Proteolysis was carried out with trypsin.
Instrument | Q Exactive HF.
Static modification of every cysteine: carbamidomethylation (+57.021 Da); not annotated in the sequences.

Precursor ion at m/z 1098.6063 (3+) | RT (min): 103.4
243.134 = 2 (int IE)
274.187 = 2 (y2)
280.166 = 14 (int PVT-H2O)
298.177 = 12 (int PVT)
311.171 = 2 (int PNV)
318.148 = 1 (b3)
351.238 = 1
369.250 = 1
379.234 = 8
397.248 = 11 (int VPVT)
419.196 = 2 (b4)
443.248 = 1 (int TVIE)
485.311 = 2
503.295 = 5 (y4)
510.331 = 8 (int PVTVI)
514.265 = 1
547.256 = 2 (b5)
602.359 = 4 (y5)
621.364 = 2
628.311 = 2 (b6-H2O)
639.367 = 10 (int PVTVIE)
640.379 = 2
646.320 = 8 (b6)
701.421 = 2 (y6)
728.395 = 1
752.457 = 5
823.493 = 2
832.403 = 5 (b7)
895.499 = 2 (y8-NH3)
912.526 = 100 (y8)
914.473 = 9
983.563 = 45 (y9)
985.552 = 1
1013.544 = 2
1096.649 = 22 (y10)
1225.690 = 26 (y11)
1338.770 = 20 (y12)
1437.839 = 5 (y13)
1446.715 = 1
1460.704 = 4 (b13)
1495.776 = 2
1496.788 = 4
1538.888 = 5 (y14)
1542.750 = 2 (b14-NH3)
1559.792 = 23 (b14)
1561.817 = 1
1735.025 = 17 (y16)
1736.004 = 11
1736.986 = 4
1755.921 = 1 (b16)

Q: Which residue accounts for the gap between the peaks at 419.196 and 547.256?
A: The gap comes to 128.060. The residue that fits is glutamine (Q), residue mass 128.059.

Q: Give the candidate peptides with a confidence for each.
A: LGM[Oxidation]TQVWNESGKLVPVTVIELAPNVVTQVR (prob. 99%)

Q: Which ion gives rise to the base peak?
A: That's y8 at m/z 912.526, in other words the last 8 residues (PNVVTQVR), charge 1+.